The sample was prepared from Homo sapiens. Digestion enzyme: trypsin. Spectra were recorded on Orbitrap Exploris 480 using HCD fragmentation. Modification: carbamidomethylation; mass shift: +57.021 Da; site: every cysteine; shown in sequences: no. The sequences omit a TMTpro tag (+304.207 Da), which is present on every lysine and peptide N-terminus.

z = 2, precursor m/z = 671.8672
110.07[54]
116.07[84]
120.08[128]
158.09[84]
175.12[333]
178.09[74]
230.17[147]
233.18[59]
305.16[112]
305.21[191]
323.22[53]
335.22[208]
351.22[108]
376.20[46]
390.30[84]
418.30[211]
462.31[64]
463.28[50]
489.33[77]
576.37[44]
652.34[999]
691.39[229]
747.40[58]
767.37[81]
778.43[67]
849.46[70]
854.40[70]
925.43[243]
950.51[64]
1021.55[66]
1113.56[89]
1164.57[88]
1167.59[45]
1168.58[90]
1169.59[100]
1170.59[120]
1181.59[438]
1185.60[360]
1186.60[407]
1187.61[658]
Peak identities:
  120.08 immonium F
  158.09 y1-NH3
  175.12 y1
  305.16 y2-NH3
  305.21 cleaved tag
  376.20 y3-NH3
  390.30 a1
  418.30 b1
  489.33 b2
  576.37 b3
  652.34 y6
  691.39 b4
  767.37 y7
  778.43 b5
  849.46 b6
  854.40 y8
  925.43 y9
  950.51 b7
  1021.55 b8
Suggested sequence: IASN(deam)SATAFR (confidence 0.99)
Mods: deamidation on N4
Chemical formula: C52[13C]7H96N14[15N]2O19
Monoisotopic mass: 1341.7213 Da
Precursor error: -1.1 ppm
Intensity explained: 49%
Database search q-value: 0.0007
From protein: Collagen alpha-3(VI) chain (COL6A3, P12111)
Residues whose order the peaks leave open: none